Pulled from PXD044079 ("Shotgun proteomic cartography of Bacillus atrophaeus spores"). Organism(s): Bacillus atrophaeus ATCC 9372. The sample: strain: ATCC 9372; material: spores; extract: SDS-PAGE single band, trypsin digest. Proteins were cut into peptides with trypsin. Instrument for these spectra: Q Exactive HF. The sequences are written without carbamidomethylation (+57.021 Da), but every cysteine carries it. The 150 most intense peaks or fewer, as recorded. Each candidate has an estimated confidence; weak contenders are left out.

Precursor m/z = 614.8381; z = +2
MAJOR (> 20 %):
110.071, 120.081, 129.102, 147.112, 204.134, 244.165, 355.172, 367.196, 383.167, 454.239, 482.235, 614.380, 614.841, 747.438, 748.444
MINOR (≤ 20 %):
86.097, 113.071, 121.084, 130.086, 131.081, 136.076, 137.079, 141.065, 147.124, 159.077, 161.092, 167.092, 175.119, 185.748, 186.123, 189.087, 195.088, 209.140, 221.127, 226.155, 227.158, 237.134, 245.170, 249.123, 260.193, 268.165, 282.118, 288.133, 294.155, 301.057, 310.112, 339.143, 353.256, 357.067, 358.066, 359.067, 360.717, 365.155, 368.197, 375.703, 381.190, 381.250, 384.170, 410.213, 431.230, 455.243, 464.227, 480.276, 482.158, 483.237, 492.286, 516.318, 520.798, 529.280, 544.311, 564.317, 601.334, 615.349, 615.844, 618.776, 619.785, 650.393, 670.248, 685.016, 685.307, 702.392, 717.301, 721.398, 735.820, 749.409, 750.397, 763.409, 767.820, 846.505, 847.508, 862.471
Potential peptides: {"TSGHVPGIIYGK": "99%"}
Molecular formula: C56H89N15O16
Precursor mass error: +0.4 ppm
Cleavages seen: 9 of 11
Observed mass: 1227.662 Da
Order taken from the database: P6-I8
Labelled peaks: 147.112: y1 +K, 204.134: y2 +G, 367.196: y3 +Y, 480.276: y4 +I, 747.438: y7 +PGI, 846.505: y8 +V, 492.286: y9²⁺ +H, 520.798: y10²⁺ +G, 564.317: y11²⁺ +S, 189.087: b2 +TS, 383.167: b4 +GH, 482.235: b5 +V, 862.471: b9, 129.102: y1-H2O, 130.086: y1-NH3, 186.123: y2-H2O, 365.155: b4-H2O, 464.227: b5-H2O, 161.092: a2, 355.172: a4, 454.239: a5, 167.092: int. GH-CO, 195.088: int. GH, 209.140: int. HV-CO, 237.134: int. HV, 268.165: int. PGI, 282.118: int. SGH, 294.155: int. GHV, 381.190: int. SGHV, 381.250: int. PGII, 544.311: int. PGIIY, 601.334: int. PGIIYG, 86.097: Imm-L/I, 110.071: Imm-H, 136.076: Imm-Y, 137.079: Imm-Y M+1, 368.197: y3 M+1, 384.170: b4 M+1, 455.243: a5 M+1, 483.237: b5 M+1, 748.444: y7 M+1, 847.508: y8 M+1